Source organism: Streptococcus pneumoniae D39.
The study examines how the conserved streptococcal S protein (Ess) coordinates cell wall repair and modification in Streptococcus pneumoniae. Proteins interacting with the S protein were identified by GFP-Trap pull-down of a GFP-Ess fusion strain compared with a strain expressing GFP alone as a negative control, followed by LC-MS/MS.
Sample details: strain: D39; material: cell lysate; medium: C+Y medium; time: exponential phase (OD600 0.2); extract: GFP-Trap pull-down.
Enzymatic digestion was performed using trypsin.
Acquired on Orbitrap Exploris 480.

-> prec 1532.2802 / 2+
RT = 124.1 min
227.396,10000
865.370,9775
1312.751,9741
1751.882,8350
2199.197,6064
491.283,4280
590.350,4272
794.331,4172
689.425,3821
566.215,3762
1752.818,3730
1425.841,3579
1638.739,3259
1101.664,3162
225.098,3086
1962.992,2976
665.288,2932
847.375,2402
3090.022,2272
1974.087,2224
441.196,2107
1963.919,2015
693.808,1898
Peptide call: SHPDEVEAPEGITFELPNPTTIVVSGISK
Reliability: 0.90
PTMs: none
Theoretical neutral mass: 3062.5448 Da
Protein match: Large ribosomal subunit protein uL6 (rplF, Q04MM1)
Protein's organism: Streptococcus pneumoniae
Interpreted peaks: [(225.10, "b2"), (441.20, "internal-PDEV"), (491.28, "y5"), (566.22, "b5"), (590.35, "y6"), (665.29, "b6"), (689.43, "y7"), (794.33, "b7"), (865.37, "b8"), (1101.66, "y11"), (1312.75, "y13"), (1425.84, "y14"), (1638.74, "b15"), (2199.20, "y21")]